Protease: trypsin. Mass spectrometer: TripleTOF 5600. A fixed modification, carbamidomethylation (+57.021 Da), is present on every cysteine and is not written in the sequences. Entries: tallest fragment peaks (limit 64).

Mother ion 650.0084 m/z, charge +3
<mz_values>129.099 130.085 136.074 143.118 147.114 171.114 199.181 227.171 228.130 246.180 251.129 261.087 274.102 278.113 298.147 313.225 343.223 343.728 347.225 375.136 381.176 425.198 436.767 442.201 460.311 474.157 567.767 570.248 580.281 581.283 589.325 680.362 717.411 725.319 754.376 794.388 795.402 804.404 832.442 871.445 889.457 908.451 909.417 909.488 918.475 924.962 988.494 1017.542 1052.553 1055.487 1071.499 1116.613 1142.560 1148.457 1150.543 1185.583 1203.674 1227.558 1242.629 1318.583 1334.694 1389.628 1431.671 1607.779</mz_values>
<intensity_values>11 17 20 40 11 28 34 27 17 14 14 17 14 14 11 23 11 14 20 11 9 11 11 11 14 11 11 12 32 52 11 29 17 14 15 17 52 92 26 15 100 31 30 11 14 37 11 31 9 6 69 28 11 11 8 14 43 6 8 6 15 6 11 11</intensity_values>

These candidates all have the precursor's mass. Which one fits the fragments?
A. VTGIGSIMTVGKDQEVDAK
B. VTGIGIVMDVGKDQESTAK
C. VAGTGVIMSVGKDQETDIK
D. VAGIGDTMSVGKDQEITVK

D

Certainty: 99%
Matched peaks: y1-NH3 130.085, a2 143.118, y1 147.114, b2 171.114, b3 228.130, y2 246.180, int. GDT 274.102, y3 347.225, y4 460.311, y6 717.411, y15-H2O^2 795.402, y15^2 804.404, y7 832.442, y17^2 889.457, y18^2 924.962, b11 988.494, y9 1017.542, y10 1116.613, y11 1203.674, y12 1334.694, y15 1607.779